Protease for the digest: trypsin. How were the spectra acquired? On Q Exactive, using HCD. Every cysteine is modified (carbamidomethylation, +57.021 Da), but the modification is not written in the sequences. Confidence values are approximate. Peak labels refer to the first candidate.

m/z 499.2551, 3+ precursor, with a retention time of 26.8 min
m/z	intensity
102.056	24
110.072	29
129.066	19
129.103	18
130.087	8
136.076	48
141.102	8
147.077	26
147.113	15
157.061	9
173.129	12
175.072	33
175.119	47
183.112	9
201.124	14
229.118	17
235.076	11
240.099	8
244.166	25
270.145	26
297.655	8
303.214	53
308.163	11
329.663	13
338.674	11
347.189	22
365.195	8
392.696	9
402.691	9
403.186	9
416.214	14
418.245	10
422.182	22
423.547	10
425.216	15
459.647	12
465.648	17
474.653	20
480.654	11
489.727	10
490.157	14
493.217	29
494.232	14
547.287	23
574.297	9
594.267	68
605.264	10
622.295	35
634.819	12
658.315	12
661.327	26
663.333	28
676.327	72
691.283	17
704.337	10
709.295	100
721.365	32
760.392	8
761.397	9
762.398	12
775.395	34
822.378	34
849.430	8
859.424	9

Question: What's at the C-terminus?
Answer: R, arginine.

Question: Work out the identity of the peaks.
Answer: y_5 676.327 | y_2 303.214 | y_1 175.119 | b_5 622.295 | y_6 775.395 | b_6 721.365 | immonium H 110.072 | b_11(2+) 661.327 | immonium E 102.056 | y_4 547.287 | b_3-18 347.189 | y_5-18(2+) 329.663 | y_5-18 658.315 | y_10(2+) 634.819 | b_5-17 605.264 | y_10(3+) 423.547 | y_3 418.245 | b_6-17 704.337 | b_3 365.195

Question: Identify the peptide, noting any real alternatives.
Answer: LNHQEVVEEDKR 0.99